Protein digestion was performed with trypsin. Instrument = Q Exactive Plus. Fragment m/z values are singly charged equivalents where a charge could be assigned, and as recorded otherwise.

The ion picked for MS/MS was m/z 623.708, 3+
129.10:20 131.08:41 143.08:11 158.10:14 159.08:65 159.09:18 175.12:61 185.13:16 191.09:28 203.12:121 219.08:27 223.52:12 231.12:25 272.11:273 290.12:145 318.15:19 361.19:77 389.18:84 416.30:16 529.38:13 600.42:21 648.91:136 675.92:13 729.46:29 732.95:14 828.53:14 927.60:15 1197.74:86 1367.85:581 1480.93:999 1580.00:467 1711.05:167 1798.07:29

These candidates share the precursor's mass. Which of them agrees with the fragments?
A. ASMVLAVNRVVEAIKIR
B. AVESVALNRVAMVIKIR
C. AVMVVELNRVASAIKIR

The peptide is ASMVLAVNRVVEAIKIR (A). b and y ions matched: 17 for A, 4 for B and 5 for C.

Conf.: 0.99
Fragment assignments: y13+ = 1480.93; y12+ = 1367.85; y14+ = 1580.00; b3-H2O+ = 272.11; y15+ = 1711.05; b3+ = 290.12; y11++ = 648.91; internal MV-CO = 203.12; y10+ = 1197.74; b4+ = 389.18; a4+ = 361.19; b2+ = 159.08; y1+ = 175.12; a2+ = 131.08; y16+ = 1798.07; y6+ = 729.46; internal SM-CO = 191.09; internal SM = 219.08; internal MV = 231.12; y5+ = 600.42; internal SMV = 318.15; internal LA = 185.13; y3+ = 416.30; y8+ = 927.60; y7+ = 828.53; y12-NH3++ = 675.92; y4+ = 529.38